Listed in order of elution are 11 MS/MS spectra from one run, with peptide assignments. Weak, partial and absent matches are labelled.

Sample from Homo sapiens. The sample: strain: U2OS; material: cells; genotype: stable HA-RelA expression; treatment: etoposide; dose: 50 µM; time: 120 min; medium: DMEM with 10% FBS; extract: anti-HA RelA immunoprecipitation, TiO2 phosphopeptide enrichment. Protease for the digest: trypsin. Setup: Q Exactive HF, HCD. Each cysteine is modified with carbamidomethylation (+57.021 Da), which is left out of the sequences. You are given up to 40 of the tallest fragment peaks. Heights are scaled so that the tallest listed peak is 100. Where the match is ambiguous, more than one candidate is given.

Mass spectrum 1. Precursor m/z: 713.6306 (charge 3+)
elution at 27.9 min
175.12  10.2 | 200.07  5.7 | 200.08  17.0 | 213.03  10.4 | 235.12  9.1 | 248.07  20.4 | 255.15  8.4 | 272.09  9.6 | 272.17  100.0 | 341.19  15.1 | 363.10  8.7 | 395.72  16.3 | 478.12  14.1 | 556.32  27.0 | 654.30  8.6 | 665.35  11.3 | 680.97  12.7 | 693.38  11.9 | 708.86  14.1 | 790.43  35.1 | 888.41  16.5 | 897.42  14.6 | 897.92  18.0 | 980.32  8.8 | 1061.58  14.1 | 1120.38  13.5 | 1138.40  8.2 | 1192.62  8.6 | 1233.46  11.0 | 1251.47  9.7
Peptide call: SCDDFSHMGTLPHSKS[Phospho]PR (0.99)
PTMs: phosphorylation on S16; Bonds covered: 9 of 17; Taxon: Homo sapiens
Fragment matches: 175.12: y1 | 272.17: y2 | 654.30: y5 | 888.41: y7 | 248.07: b2 | 363.10: b3 | 478.12: b4 | 980.32: b8 | 1138.40: b10 | 1251.47: b11 | 255.15: y2-NH3 | 341.19: y3-H3PO4 | 556.32: y5-H3PO4 | 693.38: y6-H3PO4 | 790.43: y7-H3PO4 | 395.72: y7-H3PO4++ | 1061.58: y10-H3PO4 | 1192.62: y11-H3PO4 | 665.35: y12-H3PO4++ | 708.86: y13-H3PO4++ | 897.42: y16-H3PO4++ | 1120.38: b10-H2O | 1233.46: b11-H2O | 680.97: parent-H3PO4+++ | 235.12: PH internal | 897.92: y16-H3PO4++ 13C

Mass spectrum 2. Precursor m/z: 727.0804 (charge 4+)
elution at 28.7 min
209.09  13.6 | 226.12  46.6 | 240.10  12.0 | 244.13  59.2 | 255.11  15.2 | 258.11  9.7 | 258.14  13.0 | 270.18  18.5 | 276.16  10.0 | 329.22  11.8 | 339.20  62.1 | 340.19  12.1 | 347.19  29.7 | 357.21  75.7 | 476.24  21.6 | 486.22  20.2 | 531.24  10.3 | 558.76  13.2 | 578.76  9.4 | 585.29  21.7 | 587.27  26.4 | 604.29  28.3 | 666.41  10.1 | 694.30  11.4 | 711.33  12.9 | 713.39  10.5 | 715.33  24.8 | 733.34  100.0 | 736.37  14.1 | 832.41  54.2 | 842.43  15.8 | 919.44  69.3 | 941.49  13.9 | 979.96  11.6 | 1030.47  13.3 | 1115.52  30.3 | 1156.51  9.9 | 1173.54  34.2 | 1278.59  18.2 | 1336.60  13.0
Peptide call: DKLPSTAEVKEDSAYGS[Phospho]QSVEQEAEK (0.95)
PTMs: phosphorylation on S17; Bonds covered: 13 of 25; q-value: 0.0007; Taxon: Homo sapiens
Fragment matches: 276.16: y2 | 347.19: y3 | 476.24: y4 | 604.29: y5 | 733.34: y6 | 832.41: y7 | 919.44: y8 | 244.13: b2 | 357.21: b3 | 713.39: b7 | 842.43: b8 | 941.49: b9 | 736.37: b14++ | 258.14: y2-H2O | 587.27: y5-NH3 | 715.33: y6-H2O | 1030.47: y9-NH3 | 558.76: y10-H3PO4++ | 1173.54: y11-H3PO4 | 1336.60: y12-H3PO4 | 226.12: b2-H2O | 339.20: b3-H2O | 340.19: b3-NH3 | 329.22: a3 | 240.10: EQ-H2O internal | 258.11: EQ internal | 486.22: VEQE internal | 585.29: PSTAEV internal

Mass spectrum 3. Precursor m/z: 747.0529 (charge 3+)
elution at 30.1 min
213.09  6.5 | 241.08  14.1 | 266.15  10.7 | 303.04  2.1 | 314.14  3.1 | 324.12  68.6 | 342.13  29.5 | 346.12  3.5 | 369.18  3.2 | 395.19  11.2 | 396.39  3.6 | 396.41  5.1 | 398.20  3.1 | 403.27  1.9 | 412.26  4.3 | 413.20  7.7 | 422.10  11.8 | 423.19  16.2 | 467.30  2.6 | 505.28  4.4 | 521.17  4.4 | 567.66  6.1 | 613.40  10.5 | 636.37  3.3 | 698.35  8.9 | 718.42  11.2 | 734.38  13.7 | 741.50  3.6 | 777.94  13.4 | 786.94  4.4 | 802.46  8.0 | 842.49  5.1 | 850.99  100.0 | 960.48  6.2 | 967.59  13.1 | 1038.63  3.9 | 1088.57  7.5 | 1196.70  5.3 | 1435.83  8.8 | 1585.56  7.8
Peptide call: [Acetyl]-S[Phospho]ETVPPAPAASAAPEKPLAGKK (0.98)
PTMs: acetylation on the N-terminus and phosphorylation on S1; Bonds covered: 9 of 21; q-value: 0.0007; Taxon: Homo sapiens
Fragment matches: 403.27: y4 | 613.40: y6 | 741.50: y7 | 967.59: y9 | 1038.63: y10 | 1196.70: y12 | 1435.83: y15 | 718.42: y15++ | 802.46: y17++ | 850.99: y18++ | 241.08: b2-H3PO4 | 342.13: b3-H3PO4 | 422.10: b3-H2O | 521.17: b4-H2O | 266.15: PPA internal | 369.18: AAPE internal | 398.20: PAASA internal | 467.30: PLAGK internal | 505.28: PPAPAA internal | 636.37: PEKPLA internal

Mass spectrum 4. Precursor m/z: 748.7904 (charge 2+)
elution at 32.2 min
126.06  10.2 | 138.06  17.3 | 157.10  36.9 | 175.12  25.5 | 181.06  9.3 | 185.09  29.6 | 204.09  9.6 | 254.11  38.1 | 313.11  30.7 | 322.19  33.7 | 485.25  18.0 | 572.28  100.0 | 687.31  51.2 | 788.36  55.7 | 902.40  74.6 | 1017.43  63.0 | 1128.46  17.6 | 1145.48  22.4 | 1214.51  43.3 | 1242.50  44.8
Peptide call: SPS[Phospho]QDNTDSYFR (0.98)
PTMs: phosphorylation on S3; Bonds covered: 10 of 11; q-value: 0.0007; Taxon: Homo sapiens
Fragment matches: 175.12: y1 | 322.19: y2 | 485.25: y3 | 572.28: y4 | 687.31: y5 | 788.36: y6 | 902.40: y7 | 1017.43: y8 | 1145.48: y9 | 185.09: b2 | 1128.46: y9-NH3 | 1214.51: y10-H3PO4 | 254.11: b3-H3PO4 | 157.10: a2

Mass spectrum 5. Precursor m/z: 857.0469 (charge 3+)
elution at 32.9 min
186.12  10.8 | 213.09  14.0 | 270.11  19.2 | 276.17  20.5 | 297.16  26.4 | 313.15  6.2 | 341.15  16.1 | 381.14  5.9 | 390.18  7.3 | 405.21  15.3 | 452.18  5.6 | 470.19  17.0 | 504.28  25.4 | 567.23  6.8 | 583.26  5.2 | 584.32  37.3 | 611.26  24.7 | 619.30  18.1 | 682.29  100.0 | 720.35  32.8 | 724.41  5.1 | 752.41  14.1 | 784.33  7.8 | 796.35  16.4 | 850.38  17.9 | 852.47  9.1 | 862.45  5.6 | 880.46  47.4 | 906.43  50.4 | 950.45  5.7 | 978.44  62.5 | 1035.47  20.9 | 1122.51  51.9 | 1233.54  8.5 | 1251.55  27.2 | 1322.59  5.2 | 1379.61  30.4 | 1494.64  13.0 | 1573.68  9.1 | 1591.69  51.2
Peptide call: RSS[Phospho]TVAPAQPDGAESEWTDVETR (0.45); or RS[Phospho]STVAPAQPDGAESEWTDVETR (0.40); or RSST[Phospho]VAPAQPDGAESEWTDVETR (0.15)
The peaks do not settle the modification site.
Taxon: Homo sapiens
Fragment matches, taking the likeliest candidate: 276.17: y2 | 405.21: y3 | 504.28: y4 | 619.30: y5 | 720.35: y6 | 906.43: y7 | 1035.47: y8 | 1122.51: y9 | 1251.55: y10 | 1322.59: y11 | 1379.61: y12 | 1494.64: y13 | 1591.69: y14 | 796.35: y14++ | 611.26: b5 | 682.29: b6 | 390.18: b7++ | 850.38: b8 | 978.44: b9 | 1233.54: y10-H2O | 1573.68: y14-H2O | 584.32: b6-H3PO4 | 752.41: b8-H3PO4 | 880.46: b9-H3PO4 | 583.26: a5 | 950.45: a9 | 213.09: PD internal | 270.11: PDG internal | 297.16: PAQ internal | 341.15: QPD internal | 470.19: PDGAE internal

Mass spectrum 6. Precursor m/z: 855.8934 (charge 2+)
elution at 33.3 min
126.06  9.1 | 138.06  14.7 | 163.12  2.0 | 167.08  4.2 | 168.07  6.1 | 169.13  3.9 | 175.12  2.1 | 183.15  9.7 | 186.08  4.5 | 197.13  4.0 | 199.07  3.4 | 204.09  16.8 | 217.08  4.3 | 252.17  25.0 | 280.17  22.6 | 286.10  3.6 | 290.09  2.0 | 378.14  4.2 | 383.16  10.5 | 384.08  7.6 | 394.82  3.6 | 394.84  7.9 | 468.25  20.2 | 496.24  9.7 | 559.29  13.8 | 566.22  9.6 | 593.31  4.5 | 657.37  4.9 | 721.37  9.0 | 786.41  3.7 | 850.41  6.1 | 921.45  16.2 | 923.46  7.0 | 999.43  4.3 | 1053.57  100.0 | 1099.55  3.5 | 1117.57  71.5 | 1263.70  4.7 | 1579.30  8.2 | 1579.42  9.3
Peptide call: SES[Phospho]PIPVAEQGTLM[Oxidation]R (0.98)
PTMs: phosphorylation on S3 and oxidation on M14; Bonds covered: 8 of 14; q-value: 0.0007; Taxon: Homo sapiens
Fragment matches: 175.12: y1 | 593.31: y5 | 721.37: y6 | 850.41: y7 | 921.45: y8 | 1117.57: y10 | 559.29: y10++ | 217.08: b2 | 384.08: b3 | 657.37: y6-CH4SO | 786.41: y7-CH4SO | 1053.57: y10-CH4SO | 1099.55: y10-H2O | 1263.70: y12-CH4SO | 199.07: b2-H2O | 286.10: b3-H3PO4 | 383.16: b4-H3PO4 | 496.24: b5-H3PO4 | 378.14: S[Phospho]PI internal

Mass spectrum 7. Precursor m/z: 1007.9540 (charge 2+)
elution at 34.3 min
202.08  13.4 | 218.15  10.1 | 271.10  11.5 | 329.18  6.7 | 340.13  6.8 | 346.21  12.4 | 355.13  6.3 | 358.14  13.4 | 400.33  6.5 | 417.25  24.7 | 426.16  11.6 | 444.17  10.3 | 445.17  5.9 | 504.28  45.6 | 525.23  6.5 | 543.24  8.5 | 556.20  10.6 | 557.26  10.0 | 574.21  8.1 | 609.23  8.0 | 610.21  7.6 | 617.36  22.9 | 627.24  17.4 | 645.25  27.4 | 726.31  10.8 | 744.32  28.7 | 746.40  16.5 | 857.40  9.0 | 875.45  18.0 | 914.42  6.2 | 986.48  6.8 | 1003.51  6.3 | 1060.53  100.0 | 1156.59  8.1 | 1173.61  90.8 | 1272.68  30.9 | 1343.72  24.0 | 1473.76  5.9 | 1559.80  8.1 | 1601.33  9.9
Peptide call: SNS[Phospho]SSEAVLGQEELSAQAK (0.55); or SNSS[Phospho]SEAVLGQEELSAQAK (0.35)
The peaks do not settle the modification site.
Taxon: Homo sapiens
Fragment matches, taking the likeliest candidate: 218.15: y2 | 346.21: y3 | 417.25: y4 | 504.28: y5 | 617.36: y6 | 746.40: y7 | 875.45: y8 | 1003.51: y9 | 1060.53: y10 | 1173.61: y11 | 1272.68: y12 | 1343.72: y13 | 1559.80: y15 | 202.08: b2 | 329.18: y3-NH3 | 986.48: y9-NH3 | 1156.59: y11-NH3 | 271.10: b3-H3PO4 | 358.14: b4-H3PO4 | 445.17: b5-H3PO4 | 574.21: b6-H3PO4 | 645.25: b7-H3PO4 | 744.32: b8-H3PO4 | 857.40: b9-H3PO4 | 914.42: b10-H3PO4 | 444.17: GQEE internal

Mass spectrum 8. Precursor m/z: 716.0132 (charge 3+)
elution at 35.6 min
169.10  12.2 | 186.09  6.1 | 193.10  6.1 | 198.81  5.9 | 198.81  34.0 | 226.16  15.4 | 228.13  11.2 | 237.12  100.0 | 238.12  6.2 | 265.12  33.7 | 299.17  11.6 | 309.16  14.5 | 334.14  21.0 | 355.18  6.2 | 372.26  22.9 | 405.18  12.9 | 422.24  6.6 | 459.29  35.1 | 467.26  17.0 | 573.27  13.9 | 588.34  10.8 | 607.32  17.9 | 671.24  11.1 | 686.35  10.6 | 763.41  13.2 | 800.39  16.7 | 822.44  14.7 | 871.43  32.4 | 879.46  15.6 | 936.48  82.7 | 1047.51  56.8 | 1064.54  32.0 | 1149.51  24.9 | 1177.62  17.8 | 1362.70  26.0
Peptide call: TYS[Phospho]APAINAIQGGSFESPKK (0.98)
PTMs: phosphorylation on S3; Bonds covered: 11 of 19; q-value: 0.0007; Taxon: Homo sapiens
Fragment matches: 372.26: y3 | 459.29: y4 | 588.34: y5 | 822.44: y7 | 879.46: y8 | 936.48: y9 | 1064.54: y10 | 1177.62: y11 | 1362.70: y13 | 265.12: b2 | 671.24: b6 | 1047.51: y10-NH3 | 334.14: b3-H3PO4 | 405.18: b4-H3PO4 | 573.27: b6-H3PO4 | 686.35: b7-H3PO4 | 800.39: b8-H3PO4 | 871.43: b9-H3PO4 | 237.12: a2 | 169.10: AP internal | 186.09: NA internal | 226.16: PK internal | 228.13: IN internal | 299.17: AIN internal | 467.26: PAINA internal

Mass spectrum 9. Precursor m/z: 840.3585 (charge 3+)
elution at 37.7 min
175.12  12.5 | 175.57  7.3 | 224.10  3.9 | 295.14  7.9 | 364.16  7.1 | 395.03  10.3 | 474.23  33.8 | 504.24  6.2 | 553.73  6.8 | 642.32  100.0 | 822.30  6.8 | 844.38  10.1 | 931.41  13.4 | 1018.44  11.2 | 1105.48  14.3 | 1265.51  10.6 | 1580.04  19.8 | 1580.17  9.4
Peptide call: S[Phospho]PGASVSSSLTSLCSSSSDPAPSDR (0.60); or SPGASVS[Phospho]SSLTSLCSSSSDPAPSDR (0.10); or SPGAS[Phospho]VSSSLTSLCSSSSDPAPSDR (0.05)
The peaks do not settle the modification site.
Fragment matches, taking the likeliest candidate: 175.12: y1 | 474.23: y4 | 642.32: y6 | 844.38: y8 | 931.41: y9 | 1018.44: y10 | 1105.48: y11 | 1265.51: y12 | 224.10: b3-H3PO4 | 295.14: b4-H3PO4 | 822.30: b9-H2O

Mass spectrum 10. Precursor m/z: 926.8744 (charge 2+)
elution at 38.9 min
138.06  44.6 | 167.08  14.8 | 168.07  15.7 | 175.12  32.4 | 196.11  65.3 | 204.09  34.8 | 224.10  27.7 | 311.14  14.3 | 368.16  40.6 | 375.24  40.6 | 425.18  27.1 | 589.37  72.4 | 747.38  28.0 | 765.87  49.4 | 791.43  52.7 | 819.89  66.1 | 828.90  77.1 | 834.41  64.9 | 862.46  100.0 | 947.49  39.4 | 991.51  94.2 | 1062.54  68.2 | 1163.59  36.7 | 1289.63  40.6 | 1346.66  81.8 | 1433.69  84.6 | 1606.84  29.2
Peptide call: GS[Phospho]PSGGS[Phospho]TAEASDTLSIR (0.98)
PTMs: phosphorylation on S2 and phosphorylation on S7; Bonds covered: 8 of 17; Taxon: Homo sapiens
Fragment matches: 175.12: y1 | 375.24: y3 | 589.37: y5 | 791.43: y7 | 862.46: y8 | 991.51: y9 | 1062.54: y10 | 1163.59: y11 | 1289.63: y13-H3PO4 | 1346.66: y14-H3PO4 | 1433.69: y15-H3PO4 | 765.87: y16-H3PO4++ | 224.10: b3-H3PO4 | 311.14: b4-H3PO4 | 368.16: b5-H3PO4 | 425.18: b6-H3PO4

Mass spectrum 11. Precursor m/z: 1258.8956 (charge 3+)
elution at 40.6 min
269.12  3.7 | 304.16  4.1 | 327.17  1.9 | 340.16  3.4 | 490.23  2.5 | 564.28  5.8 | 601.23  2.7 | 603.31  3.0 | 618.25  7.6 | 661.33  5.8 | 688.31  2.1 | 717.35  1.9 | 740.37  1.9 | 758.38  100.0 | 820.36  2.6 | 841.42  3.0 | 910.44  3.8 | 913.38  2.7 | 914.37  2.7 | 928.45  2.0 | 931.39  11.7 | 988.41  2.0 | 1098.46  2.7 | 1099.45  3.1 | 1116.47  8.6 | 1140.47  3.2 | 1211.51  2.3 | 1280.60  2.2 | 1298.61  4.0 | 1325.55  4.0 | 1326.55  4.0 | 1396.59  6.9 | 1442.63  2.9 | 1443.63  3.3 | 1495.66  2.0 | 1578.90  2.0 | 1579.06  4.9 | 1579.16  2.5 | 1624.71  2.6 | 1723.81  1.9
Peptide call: GQPGNAYDGAGQPSAAYLSMSQGAVANANST[Phospho]PPPYER (0.75); or GQPGNAYDGAGQPSAAYLSMSQGAVANANS[Phospho]TPPPYER (0.15)
The peaks do not settle the modification site.
Taxon: Homo sapiens
Fragment matches, taking the likeliest candidate: 304.16: y2 | 564.28: y4 | 661.33: y5 | 758.38: y6 | 1140.47: y9 | 1211.51: y10 | 1325.55: y11 | 1396.59: y12 | 1495.66: y13 | 340.16: b4 | 688.31: b7 | 931.39: b10 | 988.41: b11 | 1116.47: b12 | 1442.63: b16 | 740.37: y6-H2O | 841.42: y7-H3PO4 | 928.45: y8-H3PO4 | 1298.61: y12-H3PO4 | 913.38: b10-H2O | 914.37: b10-NH3 | 1098.46: b12-H2O | 1099.45: b12-NH3 | 269.12: PGN internal | 327.17: PSAA internal | 490.23: PSAAY internal | 603.31: PSAAYL internal | 618.25: PGNAYD internal | 1326.55: y11 13C | 1443.63: b16 13C